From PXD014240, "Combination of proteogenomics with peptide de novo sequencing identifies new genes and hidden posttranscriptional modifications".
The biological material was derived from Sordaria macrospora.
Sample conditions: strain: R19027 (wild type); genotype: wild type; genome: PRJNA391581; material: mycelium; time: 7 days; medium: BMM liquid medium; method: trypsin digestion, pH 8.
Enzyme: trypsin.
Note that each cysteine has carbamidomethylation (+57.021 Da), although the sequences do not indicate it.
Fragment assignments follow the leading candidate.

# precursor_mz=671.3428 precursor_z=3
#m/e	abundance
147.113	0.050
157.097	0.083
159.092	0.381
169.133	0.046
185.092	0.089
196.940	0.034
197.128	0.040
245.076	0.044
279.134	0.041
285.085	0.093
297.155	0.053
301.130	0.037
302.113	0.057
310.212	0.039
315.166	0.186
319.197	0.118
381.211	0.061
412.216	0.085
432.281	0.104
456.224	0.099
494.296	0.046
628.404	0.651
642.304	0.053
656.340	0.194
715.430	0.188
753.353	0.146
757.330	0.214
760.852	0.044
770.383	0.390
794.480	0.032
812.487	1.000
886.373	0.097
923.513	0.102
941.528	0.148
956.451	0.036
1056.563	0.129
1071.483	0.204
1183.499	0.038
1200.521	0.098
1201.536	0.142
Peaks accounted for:
mz,ion
147.113,y1
319.197,y3
432.281,y4
628.404,y6
715.430,y7
812.487,y8
941.528,y9
1056.563,y10
315.166,b3
412.216,b4
656.340,b6
770.383,b7
956.451,b8
1071.483,b9
1200.521,b10
794.480,y8-18
923.513,y9-18
297.155,b3-18
753.353,b7-17
1183.499,b10-17
157.097,internal PS-28
169.133,internal PV-28
185.092,internal PS
197.128,internal PV
245.076,internal DE
301.130,internal NW
302.113,internal WD
310.212,internal PVL
381.211,internal PSPV
456.224,internal PPFN
494.296,internal PSPVL
642.304,internal PPFNW
757.330,internal PPFNWD
159.092,imm. W
Leading candidate: KGEPPFNWDEPSPVLTAK
Certainty: very strong, 99%
PTMs: none; Error: +0.7 ppm; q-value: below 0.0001; Source protein: MoaB/Mog domain-containing protein (SMACR_09274, A0A8S8ZH58); Position in protein: 83-100; Protein's organism: Sordaria macrospora; Measured neutral mass: 2011.007 Da